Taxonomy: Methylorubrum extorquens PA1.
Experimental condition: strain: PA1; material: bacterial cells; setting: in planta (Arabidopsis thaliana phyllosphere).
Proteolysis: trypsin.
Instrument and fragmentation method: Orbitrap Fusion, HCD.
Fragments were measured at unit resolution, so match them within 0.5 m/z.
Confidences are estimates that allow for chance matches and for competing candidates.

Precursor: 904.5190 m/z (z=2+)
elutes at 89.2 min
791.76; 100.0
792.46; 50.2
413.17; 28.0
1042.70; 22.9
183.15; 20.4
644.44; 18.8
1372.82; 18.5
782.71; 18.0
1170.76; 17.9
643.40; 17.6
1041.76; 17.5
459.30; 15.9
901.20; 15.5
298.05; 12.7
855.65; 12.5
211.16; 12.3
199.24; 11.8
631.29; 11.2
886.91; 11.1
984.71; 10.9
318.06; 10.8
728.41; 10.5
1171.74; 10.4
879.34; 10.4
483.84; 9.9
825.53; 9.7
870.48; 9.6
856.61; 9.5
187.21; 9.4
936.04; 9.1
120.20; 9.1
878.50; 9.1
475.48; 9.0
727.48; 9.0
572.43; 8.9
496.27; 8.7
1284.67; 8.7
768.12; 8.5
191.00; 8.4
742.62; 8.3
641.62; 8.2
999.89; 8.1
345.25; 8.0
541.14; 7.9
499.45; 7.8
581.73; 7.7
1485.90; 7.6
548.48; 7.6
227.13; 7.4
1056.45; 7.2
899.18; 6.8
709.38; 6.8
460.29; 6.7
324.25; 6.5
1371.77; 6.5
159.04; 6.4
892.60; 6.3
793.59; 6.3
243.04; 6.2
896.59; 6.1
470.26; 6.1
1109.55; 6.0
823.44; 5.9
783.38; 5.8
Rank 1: LIPLSDGAGEIVALGAGVR 0.99
PTMs: none
Elemental formula: C80H138N22O25
Monoisotopic mass: 1807.0203 Da
Source protein: Putative alcohol dehydrogenase (TK0001_2593, A0A2N9APC4)
Organism: Methylorubrum extorquens
Neutral mass: 1807.023 Da
Stretches of unproven order: D6-A8, G15-R19
Marked peaks: a2 = 199.24; b2 = 227.13; b3 = 324.25; y5 = 459.30; y5 iso1 = 460.29; y6 = 572.43; y7 = 643.40; y8 = 742.62; y17-18^2+ = 782.71; y17^2+ = 791.76; y9 = 855.65; y10 = 984.71; y11 = 1041.76; y14 = 1284.67; y15 = 1371.77